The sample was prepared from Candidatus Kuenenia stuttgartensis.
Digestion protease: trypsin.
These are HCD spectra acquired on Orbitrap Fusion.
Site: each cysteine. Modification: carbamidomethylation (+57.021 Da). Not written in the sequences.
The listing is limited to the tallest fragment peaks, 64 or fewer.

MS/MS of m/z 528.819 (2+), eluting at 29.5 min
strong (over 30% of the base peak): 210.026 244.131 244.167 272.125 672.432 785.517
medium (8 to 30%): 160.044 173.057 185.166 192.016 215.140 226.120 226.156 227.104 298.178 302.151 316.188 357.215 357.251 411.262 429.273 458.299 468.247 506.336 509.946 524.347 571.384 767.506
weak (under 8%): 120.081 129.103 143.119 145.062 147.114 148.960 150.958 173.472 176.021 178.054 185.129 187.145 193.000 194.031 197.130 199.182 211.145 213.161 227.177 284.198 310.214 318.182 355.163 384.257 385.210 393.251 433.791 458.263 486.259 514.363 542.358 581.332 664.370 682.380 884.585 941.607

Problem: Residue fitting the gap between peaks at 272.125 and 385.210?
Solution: The gap amounts to 113.085; the matching residue is leucine or isoleucine (L/I) at residue mass 113.084.

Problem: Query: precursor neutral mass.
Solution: M = (m/z − 1.00728) × 2 = 1055.623 Da.

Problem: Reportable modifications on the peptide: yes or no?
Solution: Yes, the peptide is modified: deamidation on N1.

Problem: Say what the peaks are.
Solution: 147.114 = y1 | 244.167 = y2 | 357.251 = y3 | 458.299 = y4 | 571.384 = y5 | 672.432 = y6 | 785.517 = y7 | 884.585 = y8 | 941.607 = y9 | 173.057 = b2 | 272.125 = b3 | 385.210 = b4 | 486.259 = b5 | 129.103 = y1-18 | 226.156 = y2-18 | 767.506 = y7-18 | 384.257 = y7-18^2+ | 433.791 = y8-18^2+ | 468.247 = b5-18 | 581.332 = b6-18 | 682.380 = b7-18 | 145.062 = a2 | 244.131 = a3 | 357.215 = a4 | 458.263 = a5 | 185.166 = int(VL-28) | 187.145 = int(LT-28) | 197.130 = int(LT-18) | 211.145 = int(LP) | 213.161 = int(VL) | 215.140 = int(LT) | 298.178 = int(TIT-18) | 316.188 = int(TIT) | 429.273 = int(LTIT)

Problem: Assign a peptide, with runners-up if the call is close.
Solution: N(deam)GVLTITLPK - confident, 99%

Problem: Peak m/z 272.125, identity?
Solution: The ion b3 accounts for m/z 272.125: the first 3 residues (NGV), charge 1+.

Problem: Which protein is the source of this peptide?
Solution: Small heat shock protein-like protein (hsp_3, A0A2C9CGA0, Kuenenia stuttgartiensis), residues 126 to 135; it is shared, with other genes numbering 1.

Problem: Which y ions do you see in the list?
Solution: y1, y2, y3, y4, y5, y6, y7, y8 and y9.

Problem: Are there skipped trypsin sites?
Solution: No missed cleavages.